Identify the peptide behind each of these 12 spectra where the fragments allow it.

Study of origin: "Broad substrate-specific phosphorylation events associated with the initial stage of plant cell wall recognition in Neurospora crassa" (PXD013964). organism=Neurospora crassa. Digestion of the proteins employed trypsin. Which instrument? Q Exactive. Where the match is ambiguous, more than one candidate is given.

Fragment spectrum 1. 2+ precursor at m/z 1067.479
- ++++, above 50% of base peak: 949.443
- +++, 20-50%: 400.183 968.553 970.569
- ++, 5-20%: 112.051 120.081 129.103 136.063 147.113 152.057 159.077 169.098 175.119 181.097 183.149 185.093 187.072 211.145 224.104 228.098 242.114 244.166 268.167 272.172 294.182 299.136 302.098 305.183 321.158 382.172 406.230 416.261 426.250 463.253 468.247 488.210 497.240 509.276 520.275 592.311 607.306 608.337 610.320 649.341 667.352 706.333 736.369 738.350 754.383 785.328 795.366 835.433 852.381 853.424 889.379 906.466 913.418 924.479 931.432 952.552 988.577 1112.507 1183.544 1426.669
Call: TGSAT[Phospho]PLGSVAYPGGMSGGTGTK
Confidence: 85%
Lower-ranked matches: TGS[Phospho]ATPLGSVAYPGGMSGGTGTK - 10%
Too few site-determining ions to place the modification firmly.
Monoisotopic mass: 2132.9450 Da
Intensity explained: 48%
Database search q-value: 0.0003
Protein match: HCNGP-domain-containing protein (NCU07364, Q7S0B9)
Taxon: Neurospora crassa
Fragment annotation under the best match:
* 949.44 = y(11)
* 400.18 = b(5)-H3PO4
* 607.31 = y(7)
* 1112.51 = y(12)
* 931.43 = y(11)-H2O
* 129.10 = y(1)-H2O
* 520.28 = y(6)
* 610.32 = b(7)-H3PO4
* 1183.54 = y(13)
* 159.08 = b(2)
* 147.11 = y(1)
* 228.10 = b(3)-H2O
* 1426.67 = y(16)
* 268.17 = internal PLG
* 924.48 = b(11)-H3PO4
* 299.14 = b(4)-H2O
* 305.18 = y(3)
* 795.37 = y(9)
* 497.24 = b(6)-H3PO4
* 183.15 = internal PL-CO
* 211.15 = internal PL
* 463.25 = y(5)
* 738.35 = y(8)
* 406.23 = y(4)

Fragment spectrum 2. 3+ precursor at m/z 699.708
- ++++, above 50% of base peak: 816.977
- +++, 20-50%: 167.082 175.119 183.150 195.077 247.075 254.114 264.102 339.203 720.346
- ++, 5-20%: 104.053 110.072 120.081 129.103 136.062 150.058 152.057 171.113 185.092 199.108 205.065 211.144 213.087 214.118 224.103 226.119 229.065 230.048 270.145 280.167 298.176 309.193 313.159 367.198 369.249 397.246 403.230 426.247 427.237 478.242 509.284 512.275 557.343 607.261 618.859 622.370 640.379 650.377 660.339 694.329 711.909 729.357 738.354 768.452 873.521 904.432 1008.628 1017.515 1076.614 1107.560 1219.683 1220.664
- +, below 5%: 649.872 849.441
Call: SS[Phospho]PIPISVPRPSIEIPTAR
Confidence: 70%
Lower-ranked matches: S[Phospho]SPIPISVPRPSIEIPTAR - 15%
Too few site-determining ions to place the modification firmly.
Protein match: Telomeric repeat-binding factor 2-interacting protein 1 (NCU04079, Q7RWN0)
Taxon: Neurospora crassa
Fragment annotation under the best match:
* 816.98 = y(15) 2+
* 175.12 = y(1)
* 254.11 = b(3)-H3PO4
* 298.18 = internal PIS
* 280.17 = internal PIS-H2O
* 426.25 = y(4)-H2O
* 711.91 = y(13) 2+
* 367.20 = b(4)-H3PO4
* 557.34 = y(5)
* 214.12 = y(4)-NH3 2+
* 397.25 = internal PISV
* 618.86 = y(11) 2+
* 873.52 = y(16) 2+
* 1219.68 = y(11)-NH3
* 768.45 = y(14) 2+
* 270.15 = internal PTA

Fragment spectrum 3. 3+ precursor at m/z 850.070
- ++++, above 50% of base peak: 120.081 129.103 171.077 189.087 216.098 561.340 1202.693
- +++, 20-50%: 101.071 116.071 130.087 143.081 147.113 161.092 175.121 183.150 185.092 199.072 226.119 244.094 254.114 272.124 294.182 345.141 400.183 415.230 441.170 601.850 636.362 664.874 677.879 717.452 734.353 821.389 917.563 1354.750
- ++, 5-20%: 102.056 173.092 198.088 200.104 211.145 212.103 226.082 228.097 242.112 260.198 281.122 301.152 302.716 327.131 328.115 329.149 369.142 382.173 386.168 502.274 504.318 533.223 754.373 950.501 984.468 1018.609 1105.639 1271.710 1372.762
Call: STTNESGTTAQTS[Phospho]PSTSLRPGFLK
Confidence: 98%
Monoisotopic mass: 2547.1854 Da
Intensity explained: 49%
Protein match: non-specific serine/threonine protein kinase (stk-40, Q7SBQ8)
Taxon: Neurospora crassa
Fragment annotation:
* 129.10 = y(1)-H2O
* 171.08 = b(2)-H2O
* 1202.69 = y(11)
* 561.34 = y(5)
* 120.08 = imm F
* 189.09 = b(2)
* 272.12 = b(3)-H2O
* 161.09 = a(2)
* 147.11 = y(1)
* 601.85 = y(11) 2+
* 101.07 = imm Q
* 636.36 = y(12)-H3PO4 2+
* 130.09 = y(1)-NH3
* 917.56 = y(8)
* 345.14 = internal TNE
* 717.45 = y(6)
* 260.20 = y(2)
* 301.15 = internal TAQ
* 102.06 = imm E
* 1018.61 = y(9)
* 533.22 = b(5)
* 327.13 = internal TNE-H2O
* 1372.76 = y(13)-H3PO4
* 1105.64 = y(10)
* 1271.71 = y(12)-H3PO4
* 386.17 = b(4)-H2O

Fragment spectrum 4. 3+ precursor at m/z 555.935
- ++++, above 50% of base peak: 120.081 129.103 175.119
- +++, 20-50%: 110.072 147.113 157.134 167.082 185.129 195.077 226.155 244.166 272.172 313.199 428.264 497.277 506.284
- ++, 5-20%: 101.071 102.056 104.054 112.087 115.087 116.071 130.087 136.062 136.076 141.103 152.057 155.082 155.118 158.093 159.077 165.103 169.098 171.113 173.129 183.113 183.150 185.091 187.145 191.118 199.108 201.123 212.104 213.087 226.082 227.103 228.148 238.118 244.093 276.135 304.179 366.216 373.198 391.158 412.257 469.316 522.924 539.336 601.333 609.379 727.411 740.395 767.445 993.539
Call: LAFQDPESAAS[Phospho]PKPK
Confidence: 95%
Lower-ranked matches: LAFQDPES[Phospho]AASPKPK - 5%
Too few site-determining ions to place the modification firmly.
Monoisotopic mass: 1664.7811 Da
Intensity explained: 36%
Protein match: Rho-GTPase-activating protein 8 (NCU09537, Q7S2C4)
Taxon: Neurospora crassa
Fragment annotation under the best match:
* 120.08 = imm F
* 129.10 = y(1)-H2O
* 244.17 = y(2)
* 157.13 = a(2)
* 497.28 = y(10)-H3PO4 2+
* 185.13 = b(2)
* 147.11 = y(1)
* 226.16 = y(2)-H2O
* 102.06 = imm E
* 767.45 = y(8)-H3PO4
* 130.09 = y(1)-NH3
* 101.07 = imm Q
* 469.32 = y(4)
* 993.54 = y(10)-H3PO4
* 391.16 = internal FQD
* 609.38 = y(6)-H3PO4

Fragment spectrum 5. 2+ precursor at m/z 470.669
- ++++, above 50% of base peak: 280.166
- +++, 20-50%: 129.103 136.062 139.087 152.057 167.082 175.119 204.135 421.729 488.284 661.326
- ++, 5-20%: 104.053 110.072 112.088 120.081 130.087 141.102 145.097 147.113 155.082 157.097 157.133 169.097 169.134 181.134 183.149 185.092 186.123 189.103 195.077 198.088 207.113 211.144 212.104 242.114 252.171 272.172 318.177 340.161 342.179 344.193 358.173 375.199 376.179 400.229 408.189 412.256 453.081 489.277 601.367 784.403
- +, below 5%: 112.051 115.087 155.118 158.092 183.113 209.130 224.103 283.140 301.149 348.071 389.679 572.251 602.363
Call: S[Phospho]FSMGM[Oxidation]GK
Confidence: 50%
Lower-ranked matches: SFS[Phospho]MGM[Oxidation]GK - 30%; S[Phospho]FSM[Oxidation]GMGK - 10%
Too few site-determining ions to place the modification firmly.
Protein match: non-specific serine/threonine protein kinase (stk-16, V5IQZ8)
Taxon: Neurospora crassa
Fragment annotation under the best match:
* 129.10 = y(1)-H2O
* 204.14 = y(2)
* 120.08 = imm F
* 147.11 = y(1)
* 130.09 = y(1)-NH3
* 408.19 = y(4)
* 186.12 = y(2)-H2O
* 344.19 = y(4)-CH4SO
* 104.05 = imm M

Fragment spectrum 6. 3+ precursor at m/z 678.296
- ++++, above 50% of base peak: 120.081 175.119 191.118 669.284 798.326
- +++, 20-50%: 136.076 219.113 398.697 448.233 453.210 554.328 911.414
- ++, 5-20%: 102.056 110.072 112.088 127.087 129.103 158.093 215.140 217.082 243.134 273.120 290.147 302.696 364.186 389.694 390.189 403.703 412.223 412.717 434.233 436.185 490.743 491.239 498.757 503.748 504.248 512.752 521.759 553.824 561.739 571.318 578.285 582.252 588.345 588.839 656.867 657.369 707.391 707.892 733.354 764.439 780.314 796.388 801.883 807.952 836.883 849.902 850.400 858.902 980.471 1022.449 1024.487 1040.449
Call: AFNHRTS[Phospho]VEIESEYDR
Confidence: 80%
Lower-ranked matches: AFNHRT[Phospho]SVEIESEYDR - 15%
Too few site-determining ions to place the modification firmly.
Protein match: Smr domain-containing protein (NCU00303, Q7RZR1)
Taxon: Neurospora crassa
Fragment annotation under the best match:
* 120.08 = imm F
* 175.12 = y(1)
* 191.12 = a(2)
* 669.28 = y(5)
* 798.33 = y(6)
* 398.70 = b(7)-H3PO4 2+
* 453.21 = y(3)
* 911.41 = y(7)
* 136.08 = imm Y
* 448.23 = b(8)-H3PO4 2+
* 219.11 = b(2)
* 858.90 = y(14)-H3PO4 2+
* 512.75 = b(9)-H3PO4 2+
* 780.31 = y(6)-H2O
* 110.07 = imm H
* 102.06 = imm E
* 801.88 = y(13)-H3PO4 2+
* 582.25 = y(4)
* 561.74 = b(9) 2+
* 1040.45 = y(8)
* 1024.49 = b(9)-H3PO4
* 158.09 = y(1)-NH3
* 273.12 = y(2)-NH3
* 290.15 = y(2)
* 215.14 = internal EI-CO
* 733.35 = y(12)-H3PO4 2+
* 1022.45 = y(8)-H2O
* 112.09 = imm R-NH3
* 364.19 = b(6) 2+
* 436.19 = y(3)-NH3
* 217.08 = internal ES
* 243.13 = internal EI
* 796.39 = b(7)-H3PO4

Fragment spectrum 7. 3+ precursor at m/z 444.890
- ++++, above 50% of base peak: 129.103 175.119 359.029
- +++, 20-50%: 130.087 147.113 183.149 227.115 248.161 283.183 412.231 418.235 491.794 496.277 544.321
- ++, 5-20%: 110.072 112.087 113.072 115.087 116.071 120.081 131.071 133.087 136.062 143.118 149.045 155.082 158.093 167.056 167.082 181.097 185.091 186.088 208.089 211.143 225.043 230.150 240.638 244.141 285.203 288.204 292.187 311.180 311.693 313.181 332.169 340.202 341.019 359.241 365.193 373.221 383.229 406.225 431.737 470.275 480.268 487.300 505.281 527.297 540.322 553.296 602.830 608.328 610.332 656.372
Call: SRPGARPAS[Phospho]PTR
Confidence: 90%
Monoisotopic mass: 1331.6459 Da
Intensity explained: 25%
Protein match: HCP-like protein (NCU03054, Q7SCK7)
Taxon: Neurospora crassa
Fragment annotation:
* 175.12 = y(1)
* 412.23 = precursor-H3PO4 3+
* 227.12 = b(2)-NH3
* 496.28 = y(10)-H3PO4 2+
* 431.74 = b(9)-H3PO4 2+
* 112.09 = imm R-NH3
* 373.22 = y(3)
* 313.18 = b(6) 2+
* 158.09 = y(1)-NH3
* 244.14 = b(2)
* 480.27 = b(10)-H3PO4 2+
* 610.33 = y(6)-H3PO4
* 608.33 = b(6)-NH3
* 311.18 = internal RPG

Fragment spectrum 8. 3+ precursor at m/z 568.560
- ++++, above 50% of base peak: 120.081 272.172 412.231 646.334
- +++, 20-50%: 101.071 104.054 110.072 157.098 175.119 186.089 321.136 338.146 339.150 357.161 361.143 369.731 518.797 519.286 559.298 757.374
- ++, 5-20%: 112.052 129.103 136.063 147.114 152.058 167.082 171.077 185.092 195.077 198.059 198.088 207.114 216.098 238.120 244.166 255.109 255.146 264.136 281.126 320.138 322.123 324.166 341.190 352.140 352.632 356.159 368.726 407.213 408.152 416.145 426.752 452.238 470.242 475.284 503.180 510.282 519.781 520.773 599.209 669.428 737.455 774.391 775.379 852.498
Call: M[Oxidation]MHSNSQQSFAS[Phospho]PR
Confidence: 99%
Monoisotopic mass: 1702.6593 Da
Intensity explained: 49%
Protein match: LsmAD domain-containing protein (NCU05400, Q1K8R9)
Taxon: Neurospora crassa
Fragment annotation:
* 272.17 = y(2)
* 646.33 = y(6)-H3PO4
* 412.23 = y(4)-H3PO4
* 120.08 = imm F
* 101.07 = imm Q
* 175.12 = y(1)
* 559.30 = y(5)-H3PO4
* 110.07 = imm H
* 104.05 = imm M
* 352.63 = b(6) 2+
* 198.09 = internal SQ-H2O
* 774.39 = y(7)-H3PO4
* 255.15 = y(2)-NH3
* 341.19 = y(3)-H3PO4
* 320.14 = y(5)-H2O 2+
* 416.15 = b(3)
* 408.15 = b(7)-NH3 2+
* 216.10 = internal SQ
* 599.21 = b(5)-H2O
* 503.18 = b(4)

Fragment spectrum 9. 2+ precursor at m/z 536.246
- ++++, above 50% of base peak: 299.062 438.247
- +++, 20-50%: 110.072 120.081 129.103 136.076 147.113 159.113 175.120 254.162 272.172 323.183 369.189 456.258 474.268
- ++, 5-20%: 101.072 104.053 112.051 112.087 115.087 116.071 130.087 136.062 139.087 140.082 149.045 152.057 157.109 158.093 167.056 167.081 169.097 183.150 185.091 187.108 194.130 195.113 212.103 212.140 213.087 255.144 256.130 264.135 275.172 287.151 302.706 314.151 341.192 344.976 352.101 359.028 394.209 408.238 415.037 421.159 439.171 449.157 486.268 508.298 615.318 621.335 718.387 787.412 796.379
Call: SVS[Phospho]PFTTPR
Confidence: 99%
Monoisotopic mass: 1070.4798 Da
Intensity explained: 31%
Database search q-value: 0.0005
Protein match: Universal stress protein family domain-containing protein (NCU04807, V5IKM4)
Taxon: Neurospora crassa
Fragment annotation:
* 254.16 = y(2)-H2O
* 175.12 = y(1)
* 120.08 = imm F
* 456.26 = y(4)-H2O
* 159.11 = a(2)
* 272.17 = y(2)
* 474.27 = y(4)
* 112.09 = imm R-NH3
* 718.39 = y(6)
* 158.09 = y(1)-NH3
* 394.21 = y(7)-H3PO4 2+
* 255.14 = y(2)-NH3
* 621.34 = y(5)
* 787.41 = y(7)-H3PO4
* 187.11 = b(2)
* 169.10 = b(2)-H2O
* 256.13 = b(3)-H3PO4
* 157.11 = y(1)-H2O

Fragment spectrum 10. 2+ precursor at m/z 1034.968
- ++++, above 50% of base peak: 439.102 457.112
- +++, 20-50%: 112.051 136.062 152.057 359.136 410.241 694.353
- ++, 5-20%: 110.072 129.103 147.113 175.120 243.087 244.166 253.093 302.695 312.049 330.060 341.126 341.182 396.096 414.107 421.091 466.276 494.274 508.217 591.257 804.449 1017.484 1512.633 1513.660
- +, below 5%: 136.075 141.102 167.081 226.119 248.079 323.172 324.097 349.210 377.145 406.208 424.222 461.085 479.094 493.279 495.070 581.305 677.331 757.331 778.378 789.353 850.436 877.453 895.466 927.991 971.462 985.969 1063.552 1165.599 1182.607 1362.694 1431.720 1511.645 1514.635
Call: VVTGHSNTVSVTPTT[Phospho]PS[Phospho]PK
Confidence: 80%
Lower-ranked matches: VVTGHSNTVSVTPT[Phospho]TPS[Phospho]PK - 5%
Too few site-determining ions to place the modification firmly.
Protein match: Development and carotenogenesis control-1 protein (dcc-1, Q7SFA8)
Taxon: Neurospora crassa
Fragment annotation under the best match:
* 410.24 = y(4)-H3PO4
* 110.07 = imm H
* 244.17 = y(2)
* 508.22 = y(4)
* 591.26 = y(5)-H3PO4
* 129.10 = y(1)-H2O
* 466.28 = a(5)
* 494.27 = b(5)
* 147.11 = y(1)
* 581.31 = b(6)
* 789.35 = y(7)-H3PO4
* 677.33 = b(7)-H2O
* 1362.69 = b(14)-H2O
* 778.38 = b(8)-H2O
* 895.47 = b(9)
* 1063.55 = b(11)-H2O
* 1182.61 = b(12)
* 877.45 = b(9)-H2O

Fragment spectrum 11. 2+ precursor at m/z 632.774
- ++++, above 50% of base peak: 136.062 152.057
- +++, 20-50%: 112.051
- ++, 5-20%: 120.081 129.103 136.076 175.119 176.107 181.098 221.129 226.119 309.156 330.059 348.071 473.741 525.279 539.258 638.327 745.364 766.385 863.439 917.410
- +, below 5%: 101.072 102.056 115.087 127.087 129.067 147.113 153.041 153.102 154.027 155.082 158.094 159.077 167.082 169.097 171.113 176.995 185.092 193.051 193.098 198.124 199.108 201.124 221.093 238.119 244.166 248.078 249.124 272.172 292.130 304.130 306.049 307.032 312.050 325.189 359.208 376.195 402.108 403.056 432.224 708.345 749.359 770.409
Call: YGT[Phospho]PQVYSNR
Confidence: 99%
Monoisotopic mass: 1263.5285 Da
Intensity explained: 22%
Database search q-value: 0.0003
Protein match: Histone deacetylation protein Rxt3 (NCU08417, V5INS1)
Taxon: Neurospora crassa
Fragment annotation:
* 136.08 = imm Y
* 638.33 = y(5)
* 863.44 = y(7)
* 175.12 = y(1)
* 539.26 = y(4)
* 473.74 = y(8)-H3PO4 2+
* 766.39 = y(6)
* 304.13 = b(3)-H3PO4
* 376.20 = y(3)
* 402.11 = b(3)
* 749.36 = y(6)-NH3
* 432.22 = y(7) 2+
* 221.09 = b(2)
* 325.19 = internal PQV
* 101.07 = imm Q
* 193.10 = a(2)
* 158.09 = y(1)-NH3

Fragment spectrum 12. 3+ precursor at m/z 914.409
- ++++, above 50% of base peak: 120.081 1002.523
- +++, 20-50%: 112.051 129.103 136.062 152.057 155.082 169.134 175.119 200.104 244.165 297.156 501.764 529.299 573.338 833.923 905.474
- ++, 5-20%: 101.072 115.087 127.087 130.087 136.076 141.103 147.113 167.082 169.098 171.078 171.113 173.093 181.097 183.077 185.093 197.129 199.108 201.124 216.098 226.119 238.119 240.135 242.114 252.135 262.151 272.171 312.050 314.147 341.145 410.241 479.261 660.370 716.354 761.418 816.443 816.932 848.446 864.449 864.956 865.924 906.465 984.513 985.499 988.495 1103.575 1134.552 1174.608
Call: AQNTGTS[Phospho]TGSFGSGSFATPGSTSPTLSR
Confidence: 20%
Lower-ranked matches: AQNT[Phospho]GTSTGSFGSGSFATPGSTSPTLSR - 15%; AQNTGT[Phospho]STGSFGSGSFATPGSTSPTLSR - 15%; AQNTGTSTGSFGSGS[Phospho]FATPGSTSPTLSR - 10%
Too few site-determining ions to place the modification firmly.
Fragment annotation under the best match:
* 1002.52 = y(10)
* 120.08 = imm F
* 573.34 = y(5)
* 175.12 = y(1)
* 200.10 = b(2)
* 905.47 = y(9)
* 155.08 = internal PG
* 501.76 = y(10) 2+
* 660.37 = y(6)
* 173.09 = internal AT
* 984.51 = y(10)-H2O
* 1103.58 = y(11)
* 183.08 = b(2)-NH3
* 199.11 = internal TP
* 216.10 = internal NT
* 262.15 = y(2)
* 848.45 = y(8)
* 171.11 = internal TP-CO
* 181.10 = internal TP-H2O
* 242.11 = internal PGS
* 167.08 = internal SP-H2O
* 985.50 = y(10)-NH3
* 761.42 = y(7)
* 185.09 = internal SP
* 201.12 = internal LS
* 1174.61 = y(12)
* 101.07 = imm Q
* 127.09 = internal PG-CO
* 314.15 = b(3)